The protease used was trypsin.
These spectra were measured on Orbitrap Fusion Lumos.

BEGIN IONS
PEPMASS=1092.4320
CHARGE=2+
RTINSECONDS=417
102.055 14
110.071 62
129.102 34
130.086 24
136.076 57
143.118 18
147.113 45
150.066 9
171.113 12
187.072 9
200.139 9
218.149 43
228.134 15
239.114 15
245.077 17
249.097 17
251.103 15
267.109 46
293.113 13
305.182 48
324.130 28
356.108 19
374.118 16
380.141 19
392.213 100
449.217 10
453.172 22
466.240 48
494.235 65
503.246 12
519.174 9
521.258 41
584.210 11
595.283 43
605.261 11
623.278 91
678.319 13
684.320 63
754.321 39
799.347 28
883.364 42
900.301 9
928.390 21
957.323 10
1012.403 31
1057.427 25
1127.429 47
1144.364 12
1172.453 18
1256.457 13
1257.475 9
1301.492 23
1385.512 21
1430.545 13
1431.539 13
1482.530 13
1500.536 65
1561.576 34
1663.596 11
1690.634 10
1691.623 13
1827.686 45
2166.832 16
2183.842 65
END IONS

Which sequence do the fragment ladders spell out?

The precursor at m/z 1092.4320, charge 2+, has a neutral mass of 2182.849 Da.

y series, C-terminal end first, starting from the mass of water plus a proton (19.018):
y1 147.113: +128.095 = K
y2 218.149: +71.036 = A
y3 305.182: +87.033 = S
y4 392.213: +87.031 = S
y5 521.258: +129.045 = E
y6 684.320: +163.062 = Y
y7 799.347: +115.027 = D
y8 928.390: +129.043 = E
y9 1057.427: +129.037 = E
y10 1172.453: +115.026 = D
y11 1301.492: +129.039 = E
y12 1430.545: +129.053 = E
y13 1561.576: +131.031 = M
y14 1690.634: +129.058 = E
y15 1827.686: +137.052 = H
Step from the final y ion to the whole peptide (MH+): 356.17 = unidentified residues

b series, N-terminal end first, starting from the mass of a proton (1.007):
b2 171.113: +170.106 = possibly A + V, or G + L/I (order not shown)
b3 228.134: +57.021 = G
b5 494.235: +266.101 = possibly E + H (order not shown)
b6 623.278: +129.043 = E
b7 754.321: +131.043 = M
b8 883.364: +129.043 = E
b9 1012.403: +129.039 = E
b10 1127.429: +115.026 = D
b12 1385.512: +258.083 = tentatively E + E
b13 1500.536: +115.024 = D
b14 1663.596: +163.060 = Y

The complement of y 1827.686 lies 129.04 from b 228.134: E

The steps fix [170.106]GEHEMEEDEEDYESSAK, where a mass stands for residues that they leave open.

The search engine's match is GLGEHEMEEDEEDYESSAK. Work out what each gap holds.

Gap 170.106 -> GL (170.106)
Peptide mass: 2182.848 Da (calculated).

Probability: 0.99
Peak annotations: 392.21 -> y4; 623.28 -> b6; 1500.54 -> b13; 2183.84 -> parent; 494.24 -> b5; 684.32 -> y6; 110.07 -> imm. H; 136.08 -> imm. Y; 466.24 -> a5; 305.18 -> y3; 1127.43 -> b10; 267.11 -> int(EH); 147.11 -> y1; 1827.69 -> y15; 218.15 -> y2; 595.28 -> a6; 883.36 -> b8; 521.26 -> y5; 754.32 -> b7; 1561.58 -> y13; 129.10 -> y1-H2O; 1012.40 -> b9; 799.35 -> y7; 324.13 -> int(GEH); 1057.43 -> y9; 130.09 -> y1-NH3; 1301.49 -> y11; 453.17 -> int(GEHE); 928.39 -> y8; 1385.51 -> b12; 356.11 -> int(EED-H2O); 143.12 -> a2; 1172.45 -> y10; 249.10 -> int(EH-H2O); 245.08 -> int(ED); 374.12 -> int(EED); 228.13 -> b3; 239.11 -> int(EH-CO); 102.06 -> imm. E; 293.11 -> int(YE); 1431.54 -> y12 M+1; 1430.55 -> y12; 1482.53 -> b13-H2O; 1691.62 -> y14 M+1; 171.11 -> b2; 503.25 -> y5-H2O; 1663.60 -> b14; 605.26 -> b6-H2O; 1690.63 -> y14; 519.17 -> int(EMEE); 200.14 -> a3; 187.07 -> int(GE)